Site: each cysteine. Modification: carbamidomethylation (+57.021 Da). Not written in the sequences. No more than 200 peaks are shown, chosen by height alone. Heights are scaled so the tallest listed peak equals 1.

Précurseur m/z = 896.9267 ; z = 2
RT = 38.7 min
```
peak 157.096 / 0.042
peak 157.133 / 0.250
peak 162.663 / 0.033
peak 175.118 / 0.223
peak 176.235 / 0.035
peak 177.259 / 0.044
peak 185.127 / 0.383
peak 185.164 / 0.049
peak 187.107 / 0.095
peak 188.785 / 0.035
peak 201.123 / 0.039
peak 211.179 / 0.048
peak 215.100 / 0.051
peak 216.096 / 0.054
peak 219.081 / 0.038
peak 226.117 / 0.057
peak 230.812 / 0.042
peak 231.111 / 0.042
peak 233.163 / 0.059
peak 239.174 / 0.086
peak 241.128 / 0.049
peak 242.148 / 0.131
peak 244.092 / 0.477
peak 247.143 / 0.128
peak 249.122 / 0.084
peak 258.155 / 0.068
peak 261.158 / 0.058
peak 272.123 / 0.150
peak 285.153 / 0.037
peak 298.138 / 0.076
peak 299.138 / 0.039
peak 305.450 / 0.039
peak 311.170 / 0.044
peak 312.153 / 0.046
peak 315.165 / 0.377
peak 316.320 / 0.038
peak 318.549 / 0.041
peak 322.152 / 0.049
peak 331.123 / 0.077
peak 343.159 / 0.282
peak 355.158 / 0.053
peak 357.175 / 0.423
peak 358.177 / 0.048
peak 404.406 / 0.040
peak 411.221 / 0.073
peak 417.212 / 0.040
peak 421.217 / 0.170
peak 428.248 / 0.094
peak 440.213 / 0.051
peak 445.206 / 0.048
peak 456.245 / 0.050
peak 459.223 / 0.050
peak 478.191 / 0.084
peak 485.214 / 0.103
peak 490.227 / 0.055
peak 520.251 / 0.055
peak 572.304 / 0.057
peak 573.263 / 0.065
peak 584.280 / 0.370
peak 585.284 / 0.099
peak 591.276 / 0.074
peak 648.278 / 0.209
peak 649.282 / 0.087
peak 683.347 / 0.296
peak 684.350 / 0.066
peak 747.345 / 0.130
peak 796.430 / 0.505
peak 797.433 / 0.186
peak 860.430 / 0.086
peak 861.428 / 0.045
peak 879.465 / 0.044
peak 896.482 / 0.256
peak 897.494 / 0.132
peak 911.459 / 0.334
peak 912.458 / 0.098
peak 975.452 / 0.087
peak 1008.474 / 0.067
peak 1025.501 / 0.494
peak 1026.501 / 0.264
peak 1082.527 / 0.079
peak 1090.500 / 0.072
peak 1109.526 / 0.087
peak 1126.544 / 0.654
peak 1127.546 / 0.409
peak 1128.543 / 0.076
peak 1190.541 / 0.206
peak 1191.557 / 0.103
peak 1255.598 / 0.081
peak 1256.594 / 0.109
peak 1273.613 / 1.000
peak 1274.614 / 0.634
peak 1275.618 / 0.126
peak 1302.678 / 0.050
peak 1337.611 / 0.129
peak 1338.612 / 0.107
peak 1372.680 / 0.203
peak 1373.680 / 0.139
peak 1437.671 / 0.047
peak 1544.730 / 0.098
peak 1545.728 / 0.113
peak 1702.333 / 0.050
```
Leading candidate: IAGDVFTNDIVYYM[Oxidation]R
Certainty: firm
Chemical formula: C81H121N19O25S | Monoisotopic mass: 1791.8502 Da | Matched intensity: 73% | Cleavages seen: 12 of 14 | From protein: Cell shape-determining protein MreB (mreB, A5FJX8) | Location: 178-192 | Species: Flavobacterium johnsoniae | Neutral mass: 1791.839 Da | Stretches of unproven order: I1-A2, T7-N8
Interpreted peaks:
  175.12 y1
  322.15 y2
  485.21 y3
  648.28 y4
  747.35 y5
  860.43 y6
  975.45 y7
  1190.54 y9
  1337.61 y10
  185.13 b2
  242.15 b3
  357.18 b4
  456.25 b5
  258.16 y2-CH4SO
  421.22 y3-CH4SO
  584.28 y4-CH4SO
  683.35 y5-CH4SO
  796.43 y6-CH4SO
  911.46 y7-CH4SO
  1025.50 y8-CH4SO
  1126.54 y9-CH4SO
  1273.61 y10-CH4SO
  1372.68 y11-CH4SO
  1544.73 y13-CH4SO
  157.13 a2
  428.25 a5
  244.09 internal AGD
  272.12 internal GDV
  331.12 internal TND
  343.16 internal NDI
  478.19 internal FTND
  358.18 b4 M+1
  585.28 y4-CH4SO M+1
  649.28 y4 M+1
  684.35 y5-CH4SO M+1
  797.43 y6-CH4SO M+1
  861.43 y6 M+1
  912.46 y7-CH4SO M+1
  1026.50 y8-CH4SO M+1
  1127.55 y9-CH4SO M+1
  1128.54 y9-CH4SO M+2
  1274.61 y10-CH4SO M+1
  1275.62 y10-CH4SO M+2
  1338.61 y10 M+1
  1373.68 y11-CH4SO M+1
  1545.73 y13-CH4SO M+1

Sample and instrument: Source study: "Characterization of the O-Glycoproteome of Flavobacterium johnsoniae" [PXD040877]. Taxon: Flavobacterium johnsoniae UW101. Experimental condition: strain: UW101; material: soluble fraction; extract: SDS-PAGE gel bands, trypsin digest. The sample was digested using trypsin. Instrument for these spectra: Orbitrap Fusion Lumos.